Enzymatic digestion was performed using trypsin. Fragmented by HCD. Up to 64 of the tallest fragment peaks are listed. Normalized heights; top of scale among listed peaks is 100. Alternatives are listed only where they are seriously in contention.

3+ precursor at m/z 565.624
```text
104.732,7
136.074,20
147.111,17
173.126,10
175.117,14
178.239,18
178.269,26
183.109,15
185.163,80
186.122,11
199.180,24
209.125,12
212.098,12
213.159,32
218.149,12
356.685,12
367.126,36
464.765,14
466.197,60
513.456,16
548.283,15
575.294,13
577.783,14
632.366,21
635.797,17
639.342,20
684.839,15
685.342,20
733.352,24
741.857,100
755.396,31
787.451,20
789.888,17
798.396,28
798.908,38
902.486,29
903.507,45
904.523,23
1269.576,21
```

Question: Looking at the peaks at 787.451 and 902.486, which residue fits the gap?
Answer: Gap 115.035: asparagine (N) with deamidation, residue mass 115.027.

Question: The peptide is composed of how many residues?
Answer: 15 amino acid residues.

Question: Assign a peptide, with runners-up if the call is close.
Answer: VLNVDDHN(+0.98)LVEDLAK
Match probability: 98%

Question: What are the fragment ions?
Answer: y13^2 (741.857), a2 (185.163), b2 (213.159), y8 (902.486), y14^2 (798.396), y13-17^2 (733.352), y11 (1269.576), y7 (787.451), y12^2+i (685.342), y14-17^2 (789.888), y1 (147.111), y12^2 (684.839), y10^2 (577.783), y5 (575.294), y2 (218.149)

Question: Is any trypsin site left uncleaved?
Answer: None.

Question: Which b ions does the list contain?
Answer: b2.

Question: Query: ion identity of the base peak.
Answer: What appears at m/z 741.857 is y13^2, namely the last 13 residues (NVDDHNLVEDLAK), charge 2+.